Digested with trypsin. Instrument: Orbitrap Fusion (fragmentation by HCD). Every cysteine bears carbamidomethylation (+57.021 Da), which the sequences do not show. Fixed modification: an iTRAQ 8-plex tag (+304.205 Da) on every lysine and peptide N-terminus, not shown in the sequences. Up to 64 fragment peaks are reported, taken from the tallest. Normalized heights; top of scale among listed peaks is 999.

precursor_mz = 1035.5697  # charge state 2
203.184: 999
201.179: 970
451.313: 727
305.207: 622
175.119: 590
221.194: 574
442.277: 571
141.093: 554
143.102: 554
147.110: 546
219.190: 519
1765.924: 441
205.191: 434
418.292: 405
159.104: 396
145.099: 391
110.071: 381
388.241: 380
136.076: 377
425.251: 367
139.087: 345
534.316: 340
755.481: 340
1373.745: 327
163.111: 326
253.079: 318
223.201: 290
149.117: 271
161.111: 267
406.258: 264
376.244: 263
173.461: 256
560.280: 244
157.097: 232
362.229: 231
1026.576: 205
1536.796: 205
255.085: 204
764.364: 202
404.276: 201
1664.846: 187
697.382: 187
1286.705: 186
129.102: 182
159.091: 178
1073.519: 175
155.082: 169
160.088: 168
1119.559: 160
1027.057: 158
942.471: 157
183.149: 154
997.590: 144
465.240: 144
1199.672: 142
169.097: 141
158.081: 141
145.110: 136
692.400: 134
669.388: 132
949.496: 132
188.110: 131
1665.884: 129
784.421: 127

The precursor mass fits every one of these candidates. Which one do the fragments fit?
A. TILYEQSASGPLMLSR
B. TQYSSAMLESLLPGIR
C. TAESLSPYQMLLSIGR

Candidate B: TQYSSAMLESLLPGIR. Count of matched b and y ions: 3 for A, 15 for B and 3 for C.

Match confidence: fairly confident, 90%
Identified fragments:
175.12,y1
442.28,y4
755.48,y7
997.59,y9
1199.67,y11
1286.71,y12
1373.75,y13
1536.80,y14
1664.85,y15
406.26,b1
534.32,b2
697.38,b3
784.42,b4
942.47,b6
1073.52,b7
425.25,y4-NH3
1765.92,b14-NH3
669.39,a3
1026.58,precursor-H2O++
1027.06,precursor-NH3++
136.08,immonium Y